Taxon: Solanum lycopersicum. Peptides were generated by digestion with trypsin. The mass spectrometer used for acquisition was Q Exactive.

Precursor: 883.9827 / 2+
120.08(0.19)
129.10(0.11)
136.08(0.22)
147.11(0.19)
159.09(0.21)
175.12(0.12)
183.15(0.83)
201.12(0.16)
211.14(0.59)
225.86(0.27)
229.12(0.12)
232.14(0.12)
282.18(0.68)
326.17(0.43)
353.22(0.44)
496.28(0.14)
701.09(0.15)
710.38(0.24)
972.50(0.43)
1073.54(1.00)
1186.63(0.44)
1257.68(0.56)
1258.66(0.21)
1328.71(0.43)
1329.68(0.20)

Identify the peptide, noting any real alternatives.
DLPLAALTYVDVYSVK
Assignment confidence: confident

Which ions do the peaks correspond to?
129.10,y1-H2O
136.08,Y immonium
147.11,y1
183.15,internal LP-CO
201.12,a2
211.14,internal LP
229.12,b2
282.18,internal PLA
326.17,b3
353.22,internal PLAA
496.28,y4
710.38,y6
972.50,y8
1073.54,y9
1186.63,y10
1257.68,y11
1328.71,y12

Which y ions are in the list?
y1, y4, y6, y8, y9, y10, y11 and y12.